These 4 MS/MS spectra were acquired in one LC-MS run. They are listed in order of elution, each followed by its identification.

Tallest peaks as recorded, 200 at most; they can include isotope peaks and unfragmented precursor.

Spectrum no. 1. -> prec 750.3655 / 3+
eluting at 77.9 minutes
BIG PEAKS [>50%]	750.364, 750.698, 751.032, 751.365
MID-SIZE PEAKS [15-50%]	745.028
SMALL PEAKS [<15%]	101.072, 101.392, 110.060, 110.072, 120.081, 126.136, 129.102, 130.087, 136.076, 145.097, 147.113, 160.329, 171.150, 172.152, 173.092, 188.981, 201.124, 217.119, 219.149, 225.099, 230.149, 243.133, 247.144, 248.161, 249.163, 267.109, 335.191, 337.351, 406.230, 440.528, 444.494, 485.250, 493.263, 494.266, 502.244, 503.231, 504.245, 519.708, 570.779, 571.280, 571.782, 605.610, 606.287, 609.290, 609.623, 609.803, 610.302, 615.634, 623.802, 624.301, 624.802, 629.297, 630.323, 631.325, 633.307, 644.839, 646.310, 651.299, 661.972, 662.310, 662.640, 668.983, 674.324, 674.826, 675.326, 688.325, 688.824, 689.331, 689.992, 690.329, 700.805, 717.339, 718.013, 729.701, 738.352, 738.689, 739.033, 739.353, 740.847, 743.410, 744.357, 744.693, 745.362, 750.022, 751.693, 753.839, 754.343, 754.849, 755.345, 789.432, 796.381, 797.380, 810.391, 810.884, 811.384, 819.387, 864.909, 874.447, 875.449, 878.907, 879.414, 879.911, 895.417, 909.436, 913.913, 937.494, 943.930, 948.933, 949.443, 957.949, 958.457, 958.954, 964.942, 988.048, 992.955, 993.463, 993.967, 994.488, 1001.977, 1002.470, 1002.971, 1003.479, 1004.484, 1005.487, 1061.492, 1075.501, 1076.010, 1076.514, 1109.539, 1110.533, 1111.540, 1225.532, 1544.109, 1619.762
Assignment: VFGYRSVQGDHEMIHSASTK (almost certain)
Marked peaks: prec^3 isotope = 750.70; prec^3 = 750.36; prec^3 2nd isotope = 751.03; prec^3 3rd isotope = 751.37; prec-18^3 2nd isotope = 745.03; b12^2 = 688.33; immonium H = 110.07; prec-18^3 isotope = 744.69; b10 = 1109.54; prec-18^3 = 744.36; b12^2 isotope = 688.82; y1-18 = 129.10; y1 = 147.11; y10^2 = 570.78; b13^2 = 753.84; y9 = 1003.48; b11^2 = 623.80; prec-18^3 3rd isotope = 745.36; immonium F = 120.08; y6 = 630.32; b10 isotope = 1110.53; y1-17 = 130.09; b13^2 isotope = 754.34; y8 = 874.45; b11^2 isotope = 624.30; a2 = 219.15; y10^2 isotope = 571.28; y18^2 2nd isotope = 1002.97; y3 = 335.19; y18^2 isotope = 1002.47; b14^2 = 810.39; y2 = 248.16; y18^2 = 1001.98; y5 = 493.26; immonium Y = 136.08; b18-17^2 isotope = 993.46; b13^2 2nd isotope = 754.85; y9 isotope = 1004.48; b18-17^2 = 992.96; y19^2 = 1075.50; y7 = 743.41; b12^2 2nd isotope = 689.33; y8 isotope = 875.45; b17^2 = 957.95; y4 = 406.23; b2 = 247.14; y19^2 isotope = 1076.01; y19^2 2nd isotope = 1076.51; b15^2 = 878.91; b11^2 2nd isotope = 624.80; b17-18^2 isotope = 949.44; b17-18^2 = 948.93; b18-17^2 2nd isotope = 993.97; y10^2 2nd isotope = 571.78; y19^3 = 717.34; b14 = 1619.76; b17^2 2nd isotope = 958.95; b8 = 937.49; b17^2 isotope = 958.46; y6 isotope = 631.33; b16-17^2 = 913.91; y17-17^2 = 964.94; y2-18 = 230.15; b10 2nd isotope = 1111.54; y9^2 = 502.24; y9 2nd isotope = 1005.49; y5 isotope = 494.27; immonium Q = 101.07; y2 isotope = 249.16; internal HE = 267.11; b13^2 3rd isotope = 755.35; internal HS = 225.10

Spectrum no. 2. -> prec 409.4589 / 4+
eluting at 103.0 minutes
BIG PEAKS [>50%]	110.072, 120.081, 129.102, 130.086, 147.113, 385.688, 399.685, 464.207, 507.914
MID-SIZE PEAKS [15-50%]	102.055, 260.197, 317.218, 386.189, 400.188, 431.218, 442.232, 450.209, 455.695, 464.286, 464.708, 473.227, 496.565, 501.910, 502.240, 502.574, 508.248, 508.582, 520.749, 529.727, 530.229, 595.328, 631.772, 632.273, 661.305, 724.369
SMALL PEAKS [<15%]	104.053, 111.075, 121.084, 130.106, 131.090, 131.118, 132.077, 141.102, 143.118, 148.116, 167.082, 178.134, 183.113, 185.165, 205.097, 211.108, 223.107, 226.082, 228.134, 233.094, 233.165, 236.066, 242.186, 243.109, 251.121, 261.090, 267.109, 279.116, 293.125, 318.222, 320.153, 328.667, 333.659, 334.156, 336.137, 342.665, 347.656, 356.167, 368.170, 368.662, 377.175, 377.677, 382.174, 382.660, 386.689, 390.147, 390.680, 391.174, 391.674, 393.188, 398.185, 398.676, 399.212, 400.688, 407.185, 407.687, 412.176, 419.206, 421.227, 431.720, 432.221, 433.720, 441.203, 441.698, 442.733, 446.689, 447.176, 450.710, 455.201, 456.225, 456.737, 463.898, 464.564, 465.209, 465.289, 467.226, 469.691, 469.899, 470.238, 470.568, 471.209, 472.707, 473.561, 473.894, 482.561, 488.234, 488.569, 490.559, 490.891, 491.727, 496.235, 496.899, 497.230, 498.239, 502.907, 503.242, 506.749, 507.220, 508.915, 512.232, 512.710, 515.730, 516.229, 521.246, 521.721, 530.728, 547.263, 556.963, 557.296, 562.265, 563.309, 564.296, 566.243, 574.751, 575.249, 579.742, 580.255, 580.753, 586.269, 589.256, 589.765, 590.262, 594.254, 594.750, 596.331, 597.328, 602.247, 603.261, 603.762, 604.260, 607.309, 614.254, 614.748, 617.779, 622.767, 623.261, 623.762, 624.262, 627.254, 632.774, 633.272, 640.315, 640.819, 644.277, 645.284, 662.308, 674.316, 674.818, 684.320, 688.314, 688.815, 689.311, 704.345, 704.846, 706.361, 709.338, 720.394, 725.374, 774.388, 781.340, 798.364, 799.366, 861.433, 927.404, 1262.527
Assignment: INQRFDHEMFGLK (almost certain)
Marked peaks: y1-17 = 130.09; y12^3 = 507.91; y1 = 147.11; y1-18 = 129.10; immonium H = 110.07; immonium F = 120.08; y12^3 isotope = 508.25; y4 = 464.29; y3 = 317.22; y5 = 595.33; y6 = 724.37; y12^3 2nd isotope = 508.58; immonium E = 102.06; b8^2 = 520.75; y2 = 260.20; y7^2 = 431.22; internal MFG = 336.14; y11^3 = 469.90; immonium M = 104.05; b7^2 = 456.23; y5 isotope = 596.33; b8^2 isotope = 521.25; internal QRFD = 547.26; y6 isotope = 725.37; b6 = 774.39; y11^3 isotope = 470.24; y12^3 3rd isotope = 508.92; b11^2 = 688.31; y7^2 isotope = 431.72; internal NQR = 399.21; b8-17^2 = 512.23; y10^2 = 640.32; b9^2 = 586.27; y1-17 isotope = 131.09; y6-18 = 706.36; b11^2 isotope = 688.82; y1-18 isotope = 130.11; y1 isotope = 148.12; immonium F isotope = 121.08; b2-17 = 211.11; y7 = 861.43; y3 isotope = 318.22; b2 = 228.13; y11^2 = 704.35; y9^2 = 562.27; y10^2 isotope = 640.82; y2-18 = 242.19; immonium H isotope = 111.08; y11^2 isotope = 704.85; internal RFD = 419.21; b11^2 2nd isotope = 689.31; y7^2 2nd isotope = 432.22

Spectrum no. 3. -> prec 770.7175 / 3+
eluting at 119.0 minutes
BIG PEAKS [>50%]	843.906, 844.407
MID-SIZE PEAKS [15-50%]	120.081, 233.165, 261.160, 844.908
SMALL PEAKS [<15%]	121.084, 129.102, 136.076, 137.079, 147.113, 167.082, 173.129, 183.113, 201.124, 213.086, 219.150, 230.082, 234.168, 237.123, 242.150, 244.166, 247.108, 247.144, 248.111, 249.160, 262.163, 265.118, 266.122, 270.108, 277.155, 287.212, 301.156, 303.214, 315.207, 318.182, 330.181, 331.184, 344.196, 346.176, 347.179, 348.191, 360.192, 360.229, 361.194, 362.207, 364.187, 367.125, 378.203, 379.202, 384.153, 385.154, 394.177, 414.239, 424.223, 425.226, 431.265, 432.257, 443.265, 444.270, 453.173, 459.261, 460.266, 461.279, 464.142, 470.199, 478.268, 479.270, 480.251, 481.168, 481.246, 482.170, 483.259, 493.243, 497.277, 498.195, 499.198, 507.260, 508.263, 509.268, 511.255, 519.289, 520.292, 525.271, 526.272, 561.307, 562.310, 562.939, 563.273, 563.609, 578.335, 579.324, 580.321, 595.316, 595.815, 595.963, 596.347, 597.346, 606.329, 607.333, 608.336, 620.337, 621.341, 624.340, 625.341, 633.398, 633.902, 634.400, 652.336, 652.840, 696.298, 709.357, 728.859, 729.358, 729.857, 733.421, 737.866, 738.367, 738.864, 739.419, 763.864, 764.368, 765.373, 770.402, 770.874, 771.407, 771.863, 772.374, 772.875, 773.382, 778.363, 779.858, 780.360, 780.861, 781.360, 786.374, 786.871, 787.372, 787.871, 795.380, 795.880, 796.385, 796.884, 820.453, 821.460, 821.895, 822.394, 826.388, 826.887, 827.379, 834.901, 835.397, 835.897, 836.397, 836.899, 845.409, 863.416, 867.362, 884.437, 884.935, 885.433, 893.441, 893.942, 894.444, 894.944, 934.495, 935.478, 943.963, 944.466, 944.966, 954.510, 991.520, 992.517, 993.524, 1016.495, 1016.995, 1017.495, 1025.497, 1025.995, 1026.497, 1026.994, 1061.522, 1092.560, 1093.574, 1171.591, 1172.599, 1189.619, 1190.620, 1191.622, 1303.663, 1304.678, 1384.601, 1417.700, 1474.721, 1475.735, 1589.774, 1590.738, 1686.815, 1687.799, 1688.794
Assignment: FLYTVPN(deam)GNNPTGNSLTSERK (almost certain)
Marked peaks: y16^2 = 843.91; y16^2 isotope = 844.41; y16^2 2nd isotope = 844.91; a2 = 233.17; b2 = 261.16; immonium F = 120.08; y16-17^2 = 835.40; y14^2 = 737.87; b4-18 = 507.26; y14^2 isotope = 738.37; y16^2 3rd isotope = 845.41; y16-17^2 isotope = 835.90; y11 = 1189.62; y16-18^2 = 834.90; immonium Y = 136.08; internal YT-18 = 247.11; y15^2 = 795.38; internal YTV-18 = 346.18; b5-18 = 606.33; y19^2 = 1025.50; y11 isotope = 1190.62; y19^2 isotope = 1026.00; y15^2 isotope = 795.88; internal LYT-18 = 360.19; b8 = 893.44; b4 = 525.27; internal PN(deam)GNN = 498.20; internal YT = 265.12; y14^2 2nd isotope = 738.86; b4-18 isotope = 508.26; y16-17^2 2nd isotope = 836.40; b3 = 424.22; y19^2 2nd isotope = 1026.50; a2 isotope = 234.17; b2 isotope = 262.16; y9 = 991.52; y5 = 620.34; y2 = 303.21; a5 = 596.35; y18^2 = 943.96; internal PN(deam)GN = 384.15; y18^2 isotope = 944.47; y15^2 2nd isotope = 796.39; b8 isotope = 894.44; b5-18 isotope = 607.33; y4 = 519.29; y7 = 820.45; internal TV-28 = 173.13; internal YT-28 = 237.12; y18^2 2nd isotope = 944.97; y11^2 = 595.32; y11^2 isotope = 595.82; y15-17^2 = 786.87; y10 = 1092.56; internal LYT = 378.20; b5 = 624.34; y11 2nd isotope = 1191.62; internal TV = 201.12; immonium F isotope = 121.08; y9 isotope = 992.52; y6 = 733.42; internal YTV = 364.19; y12 = 1303.66; y1-18 = 129.10; y16 = 1686.82; y19^2 3rd isotope = 1026.99; y14 = 1474.72; y3 = 432.26; y19-18^2 = 1016.50; internal LY-28 = 249.16; b4 isotope = 526.27; y15-17^2 isotope = 787.37; y1 = 147.11; internal PN(deam)GNN isotope = 499.20; y19-18^2 isotope = 1017.00; internal LY = 277.16; internal YT-18 isotope = 248.11; y17-18^2 isotope = 884.94; y14-17^2 = 729.36; internal YTV-18 isotope = 347.18; internal LYT-18 isotope = 361.19; y17-18^2 2nd isotope = 885.43; y8 = 934.50; y17-18^2 = 884.44; b3 isotope = 425.23; y14-17^2 isotope = 729.86; a4 = 497.28; y12^2 = 652.34; a5 isotope = 597.35; y11-17 = 1172.60; b4-18 2nd isotope = 509.27; y15-18^2 = 786.37; internal PN(deam) = 213.09; y14-18^2 = 728.86; y16-17^2 3rd isotope = 836.90; y14 isotope = 1475.74; y7 isotope = 821.46; y5 isotope = 621.34; y13^2 = 709.36; y15^2 3rd isotope = 796.88; internal TV-18 = 183.11; internal PN(deam)G = 270.11; immonium Y isotope = 137.08; y12^2 isotope = 652.84; y9 2nd isotope = 993.52; y4 isotope = 520.29; internal YT isotope = 266.12; b5 isotope = 625.34; y19-18^2 2nd isotope = 1017.50; y15-17^2 2nd isotope = 787.87; internal PN(deam)GN isotope = 385.15; y13 = 1417.70; b5-18 2nd isotope = 608.34

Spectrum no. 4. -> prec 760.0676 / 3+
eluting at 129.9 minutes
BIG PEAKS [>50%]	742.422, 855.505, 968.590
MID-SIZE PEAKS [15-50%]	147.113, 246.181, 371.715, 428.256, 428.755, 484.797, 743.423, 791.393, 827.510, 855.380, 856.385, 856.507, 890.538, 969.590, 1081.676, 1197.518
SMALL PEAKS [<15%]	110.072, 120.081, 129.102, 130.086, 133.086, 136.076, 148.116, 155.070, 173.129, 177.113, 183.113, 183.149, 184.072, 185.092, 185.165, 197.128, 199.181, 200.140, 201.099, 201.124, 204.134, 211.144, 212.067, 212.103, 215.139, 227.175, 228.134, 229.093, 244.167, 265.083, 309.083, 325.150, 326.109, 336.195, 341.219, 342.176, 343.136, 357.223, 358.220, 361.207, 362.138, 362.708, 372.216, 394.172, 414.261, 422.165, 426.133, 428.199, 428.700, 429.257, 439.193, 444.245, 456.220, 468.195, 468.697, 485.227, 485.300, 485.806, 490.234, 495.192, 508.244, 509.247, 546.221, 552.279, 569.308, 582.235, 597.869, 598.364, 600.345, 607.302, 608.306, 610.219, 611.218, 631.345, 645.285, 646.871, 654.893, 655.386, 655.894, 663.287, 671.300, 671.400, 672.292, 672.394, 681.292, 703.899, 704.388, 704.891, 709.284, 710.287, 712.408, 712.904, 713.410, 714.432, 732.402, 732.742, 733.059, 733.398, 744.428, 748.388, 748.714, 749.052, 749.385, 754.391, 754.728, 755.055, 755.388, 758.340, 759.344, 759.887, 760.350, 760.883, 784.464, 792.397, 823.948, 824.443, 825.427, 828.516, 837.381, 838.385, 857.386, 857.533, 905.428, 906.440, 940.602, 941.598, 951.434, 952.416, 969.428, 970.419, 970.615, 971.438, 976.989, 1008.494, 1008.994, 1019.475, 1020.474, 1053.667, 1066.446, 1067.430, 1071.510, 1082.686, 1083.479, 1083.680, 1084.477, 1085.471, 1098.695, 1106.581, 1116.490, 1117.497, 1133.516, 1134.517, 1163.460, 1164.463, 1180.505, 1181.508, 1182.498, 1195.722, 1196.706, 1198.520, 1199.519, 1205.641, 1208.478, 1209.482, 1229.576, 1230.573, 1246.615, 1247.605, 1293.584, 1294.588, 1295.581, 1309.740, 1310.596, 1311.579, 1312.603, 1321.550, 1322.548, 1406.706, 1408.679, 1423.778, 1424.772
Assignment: TVRTAAAAIILNNNPSYM(ox)DVK (almost certain)
Marked peaks: b9 = 855.51; b8 = 742.42; b10 = 968.59; y7 = 855.38; b9 isotope = 856.51; b9^2 = 428.26; b8 isotope = 743.42; b10 isotope = 969.59; y10 = 1197.52; b8^2 = 371.72; y1 = 147.11; y7-64 = 791.39; y7 isotope = 856.39; a9 = 827.51; b11 = 1081.68; y2 = 246.18; b9^2 isotope = 428.76; b10^2 = 484.80; y10 isotope = 1198.52; y8 = 969.43; y9 = 1083.48; y4 = 508.24; b13^2 = 655.39; internal NN = 229.09; y1-17 = 130.09; prec-17^3 2nd isotope = 755.06; y10-17 = 1180.51; b8^2 isotope = 372.22; y11 = 1310.60; prec-17^3 = 754.39; y1-18 = 129.10; internal PSYM(ox)D = 610.22; y10-64 = 1133.52; y7^2 = 428.20; y7-64 isotope = 792.40; b11 isotope = 1082.69; internal II-28 = 199.18; y11-17 = 1293.58; y9 isotope = 1084.48; y7 2nd isotope = 857.39; internal LN = 228.13; y6 = 758.34; y3 = 361.21; b10^2 isotope = 485.30; b13^2 isotope = 655.89; prec-17^3 isotope = 754.73; a9 isotope = 828.52; b8 2nd isotope = 744.43; b12 = 1195.72; b14^2 = 712.41; y10-17 isotope = 1181.51; y10 2nd isotope = 1199.52; internal II = 227.18; y5 = 671.30; b14-17^2 = 703.90; prec-17^3 3rd isotope = 755.39; y9-64 = 1019.48; b8-18^2 = 362.71; b7^2 = 336.20; a2 = 173.13; y7-18 = 837.38; internal PSYM(ox)DV = 709.28; internal LNNN = 456.22; y10-64 isotope = 1134.52; b6 = 600.35; immonium Y = 136.08; internal NNN = 343.14; y9-17 = 1066.45; y9 2nd isotope = 1085.47; b9^2 2nd isotope = 429.26; b14^2 isotope = 712.90; y7^2 isotope = 428.70; internal LNN = 342.18; y4-64 = 444.25; internal PSYM(ox)D isotope = 611.22; y11-17 isotope = 1294.59; b2-18 = 183.11; internal NP = 212.10; internal ILN = 341.22; b3 = 357.22; internal M(ox)DV = 362.14; b11 2nd isotope = 1083.68; y4 isotope = 509.25; y6 isotope = 759.34; y11-17 2nd isotope = 1295.58; b10^2 2nd isotope = 485.81; internal PS = 185.09; b2 = 201.12; b19-17^2 isotope = 1008.99; y9-64 isotope = 1020.47; y1 isotope = 148.12; b14^2 2nd isotope = 713.41; b13-17^2 = 646.87; internal LN-28 = 200.14; y7-18 isotope = 838.39; b12^2 = 598.36; internal YM(ox)D = 426.13; y4-18 = 490.23; y8^2 = 485.23; internal NN-28 = 201.10; y8-17 = 952.42; internal PSYM(ox) = 495.19; internal PSYM(ox)DV isotope = 710.29; b19-17^2 = 1008.49; y8-18 = 951.43

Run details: Biological source: Homo sapiens. Sample details: method: Q Exactive, LC-MS/MS. Proteolysis: trypsin. Dissociation method: HCD.